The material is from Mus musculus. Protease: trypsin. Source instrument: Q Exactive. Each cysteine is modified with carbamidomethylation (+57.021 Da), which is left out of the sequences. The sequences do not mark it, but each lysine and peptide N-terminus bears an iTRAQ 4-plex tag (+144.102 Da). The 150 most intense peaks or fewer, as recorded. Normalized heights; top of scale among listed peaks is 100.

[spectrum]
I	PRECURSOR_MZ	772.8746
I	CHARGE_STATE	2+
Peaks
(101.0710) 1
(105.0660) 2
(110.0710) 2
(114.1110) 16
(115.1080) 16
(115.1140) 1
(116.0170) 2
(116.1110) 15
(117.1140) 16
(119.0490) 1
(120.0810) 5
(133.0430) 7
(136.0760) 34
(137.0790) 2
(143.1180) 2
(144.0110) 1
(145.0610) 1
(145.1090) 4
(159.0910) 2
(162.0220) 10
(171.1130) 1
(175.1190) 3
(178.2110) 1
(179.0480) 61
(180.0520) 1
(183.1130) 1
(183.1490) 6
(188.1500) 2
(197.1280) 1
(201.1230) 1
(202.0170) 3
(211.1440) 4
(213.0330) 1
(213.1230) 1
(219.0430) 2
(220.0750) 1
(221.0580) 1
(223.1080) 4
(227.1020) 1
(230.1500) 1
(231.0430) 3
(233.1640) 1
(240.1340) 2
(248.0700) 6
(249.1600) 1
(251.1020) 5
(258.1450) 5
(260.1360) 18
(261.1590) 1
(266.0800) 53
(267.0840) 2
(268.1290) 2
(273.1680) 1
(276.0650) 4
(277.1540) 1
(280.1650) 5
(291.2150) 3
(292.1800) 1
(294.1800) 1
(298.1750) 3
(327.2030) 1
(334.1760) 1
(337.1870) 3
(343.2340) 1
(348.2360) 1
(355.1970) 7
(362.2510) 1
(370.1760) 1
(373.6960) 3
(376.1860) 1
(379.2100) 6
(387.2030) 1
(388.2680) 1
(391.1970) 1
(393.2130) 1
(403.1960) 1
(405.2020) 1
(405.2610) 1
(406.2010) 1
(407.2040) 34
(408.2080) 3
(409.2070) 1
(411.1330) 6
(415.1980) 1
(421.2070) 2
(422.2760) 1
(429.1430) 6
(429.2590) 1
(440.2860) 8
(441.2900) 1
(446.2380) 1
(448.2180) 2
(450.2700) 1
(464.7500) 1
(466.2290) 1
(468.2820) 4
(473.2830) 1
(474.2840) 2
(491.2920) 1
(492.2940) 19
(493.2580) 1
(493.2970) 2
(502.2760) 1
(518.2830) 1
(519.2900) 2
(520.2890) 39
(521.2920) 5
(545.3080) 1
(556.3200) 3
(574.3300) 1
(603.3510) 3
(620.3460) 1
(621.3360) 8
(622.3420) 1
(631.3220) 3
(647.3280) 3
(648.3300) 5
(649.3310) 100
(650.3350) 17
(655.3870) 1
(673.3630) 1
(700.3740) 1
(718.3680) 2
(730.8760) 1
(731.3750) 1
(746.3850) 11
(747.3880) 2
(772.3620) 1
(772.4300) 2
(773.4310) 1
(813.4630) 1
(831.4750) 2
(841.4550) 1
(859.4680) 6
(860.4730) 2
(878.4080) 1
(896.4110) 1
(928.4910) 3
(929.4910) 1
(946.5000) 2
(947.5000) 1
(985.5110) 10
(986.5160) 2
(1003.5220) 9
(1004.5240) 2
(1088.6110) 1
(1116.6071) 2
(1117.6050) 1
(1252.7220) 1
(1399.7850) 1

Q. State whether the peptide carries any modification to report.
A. No, none.

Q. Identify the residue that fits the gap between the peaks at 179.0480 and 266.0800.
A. The step is 87.0320; serine (S) has residue mass 87.0320 and matches it.

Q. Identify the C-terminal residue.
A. Cysteine (C)

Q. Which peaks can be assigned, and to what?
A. 179.0480 = y1 +C, 266.0800 = y2 +S, 429.1430 = y3 +Y, 896.4110 = y8, 260.1360 = b1 +D, 407.2040 = b2 +F, 520.2890 = b3 +L, 649.3310 = b4 +E, 746.3850 = b5 +P, 859.4680 = b6 +L, 946.5000 = b7 +S, 1003.5220 = b8 +G, 1116.6071 = b9 +L, 248.0700 = y2-H2O, 411.1330 = y3-H2O, 878.4080 = y8-H2O, 502.2760 = b3-H2O, 631.3220 = b4-H2O, 841.4550 = b6-H2O, 928.4910 = b7-H2O, 985.5110 = b8-H2O, 379.2100 = a2, 492.2940 = a3, 621.3360 = a4, 831.4750 = a6, 1088.6110 = a9, 143.1180 = int GL-CO, 145.0610 = int SG, 171.1130 = int GL, 183.1130 = int LS-H2O, 183.1490 = int PL-CO, 201.1230 = int LS, 211.1440 = int PL, 223.1080 = int YS-CO, 227.1020 = int EP, 233.1640 = int FL-CO, 240.1340 = int LSG-H2O, 249.1600 = int LY-CO, 251.1020 = int YS, 258.1450 = int LSG, 261.1590 = int FL, 277.1540 = int LY, 280.1650 = int PLS-H2O, 298.1750 = int PLS, 334.1760 = int GLY, 355.1970 = int PLSG, 421.2070 = int SGLY, 468.2820 = int PLSGL, 120.0810 = imm. F, 133.0430 = imm. C(cam), 136.0760 = imm. Y, 145.1090 = cleaved tag, 114.1110 = reporter, 115.1080 = reporter, 115.1140 = reporter, 116.1110 = reporter, 117.1140 = reporter, 137.0790 = imm. Y isotope, 180.0520 = y1 isotope, 267.0840 = y2 isotope, 408.2080 = b2 isotope, 493.2970 = a3 isotope, 521.2920 = b3 isotope, 622.3420 = a4 isotope, 650.3350 = b4 isotope, 747.3880 = b5 isotope, 860.4730 = b6 isotope, 929.4910 = b7-H2O isotope, 947.5000 = b7 isotope, 986.5160 = b8-H2O isotope, 1004.5240 = b8 isotope, 1117.6050 = b9 isotope

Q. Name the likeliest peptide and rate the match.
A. DFLEPLSGLYSC
Probability: 0.99

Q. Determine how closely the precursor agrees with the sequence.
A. The error is -0.2 ppm relative to the theoretical m/z of 772.8748.

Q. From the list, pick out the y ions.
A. y1, y2, y3 and y8.

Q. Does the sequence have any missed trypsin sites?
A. Count: 0.